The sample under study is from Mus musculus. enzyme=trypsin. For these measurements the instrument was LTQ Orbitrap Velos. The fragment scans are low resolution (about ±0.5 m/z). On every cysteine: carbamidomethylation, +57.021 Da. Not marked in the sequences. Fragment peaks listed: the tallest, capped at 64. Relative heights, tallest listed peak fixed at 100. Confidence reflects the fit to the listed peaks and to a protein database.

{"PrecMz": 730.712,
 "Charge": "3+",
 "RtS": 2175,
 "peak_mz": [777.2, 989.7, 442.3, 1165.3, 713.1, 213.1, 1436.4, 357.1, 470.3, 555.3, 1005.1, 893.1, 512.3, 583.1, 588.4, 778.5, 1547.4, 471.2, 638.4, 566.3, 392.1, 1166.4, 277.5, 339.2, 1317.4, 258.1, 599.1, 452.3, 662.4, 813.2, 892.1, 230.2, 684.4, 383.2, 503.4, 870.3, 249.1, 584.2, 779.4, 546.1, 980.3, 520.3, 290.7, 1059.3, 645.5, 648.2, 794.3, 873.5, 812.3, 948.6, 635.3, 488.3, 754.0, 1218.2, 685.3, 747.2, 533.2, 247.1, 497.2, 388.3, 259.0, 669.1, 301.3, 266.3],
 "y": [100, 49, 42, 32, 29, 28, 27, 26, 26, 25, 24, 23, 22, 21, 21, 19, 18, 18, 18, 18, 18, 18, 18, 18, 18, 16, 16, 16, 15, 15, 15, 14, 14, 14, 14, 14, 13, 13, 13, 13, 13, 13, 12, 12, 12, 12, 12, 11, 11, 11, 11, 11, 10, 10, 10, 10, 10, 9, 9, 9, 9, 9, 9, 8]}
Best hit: VISGILTQGRCDIDEWVTK
Confidence in the match: 0.99
PTMs: only the fixed ones | Calculated monoisotopic mass: 2189.1151 Da | Matched intensity: 35% | Bonds covered: 10 of 18 | Protein: Retinoschisin (Rs1, Q9Z1L4) | Taxon: Mus musculus | Measured neutral mass: 2189.114 Da
Explained peaks: y4 533.2 | y5 662.4 | y6 777.2 | y8 1005.1 | y9 1165.3 | y12++ 754.0 | y17++ 989.7 | b2 213.1 | b4 357.1 | b5 470.3 | b7 684.4 | b8 812.3 | b8-H2O 794.3 | b6 or y9++ 583.1 | y9 isotope 1166.4